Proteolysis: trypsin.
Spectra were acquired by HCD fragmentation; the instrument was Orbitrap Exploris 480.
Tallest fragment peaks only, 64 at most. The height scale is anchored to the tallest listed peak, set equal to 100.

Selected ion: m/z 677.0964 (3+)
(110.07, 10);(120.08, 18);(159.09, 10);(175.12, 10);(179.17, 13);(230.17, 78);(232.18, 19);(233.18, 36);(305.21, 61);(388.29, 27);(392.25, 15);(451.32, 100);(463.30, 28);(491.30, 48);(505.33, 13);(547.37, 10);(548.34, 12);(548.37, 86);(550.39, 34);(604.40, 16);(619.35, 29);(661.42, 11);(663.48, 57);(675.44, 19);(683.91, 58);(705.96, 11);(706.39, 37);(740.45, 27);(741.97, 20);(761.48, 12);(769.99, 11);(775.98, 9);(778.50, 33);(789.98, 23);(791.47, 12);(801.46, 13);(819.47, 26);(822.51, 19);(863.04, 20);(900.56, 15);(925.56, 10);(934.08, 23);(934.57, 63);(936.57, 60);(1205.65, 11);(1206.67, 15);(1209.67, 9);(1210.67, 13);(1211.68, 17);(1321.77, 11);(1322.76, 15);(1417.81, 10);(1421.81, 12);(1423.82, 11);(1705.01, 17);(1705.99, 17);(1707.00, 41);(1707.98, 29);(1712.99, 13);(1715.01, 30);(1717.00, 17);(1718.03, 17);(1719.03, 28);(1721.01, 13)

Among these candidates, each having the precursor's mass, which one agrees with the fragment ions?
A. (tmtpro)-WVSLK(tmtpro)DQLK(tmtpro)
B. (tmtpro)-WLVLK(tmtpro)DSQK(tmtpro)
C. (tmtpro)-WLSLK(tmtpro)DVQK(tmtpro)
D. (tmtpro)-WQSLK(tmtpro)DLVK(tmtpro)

D, i.e. (tmtpro)-WQSLK(tmtpro)DLVK(tmtpro).

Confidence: 99%
Peaks accounted for:
immonium W	159.09
tag ion	305.21
y1	451.32
a1	463.30
b1	491.30
y2	550.39
b2	619.35
LK(tmtpro)D internal	661.42
y3	663.48
b6²⁺	683.91
y7²⁺	705.96
b3	706.39
b7²⁺	740.45
y4-NH3	761.48
y8²⁺	769.99
y4	778.50
b8²⁺	789.98
a4	791.47
b4-H2O	801.46
b4	819.47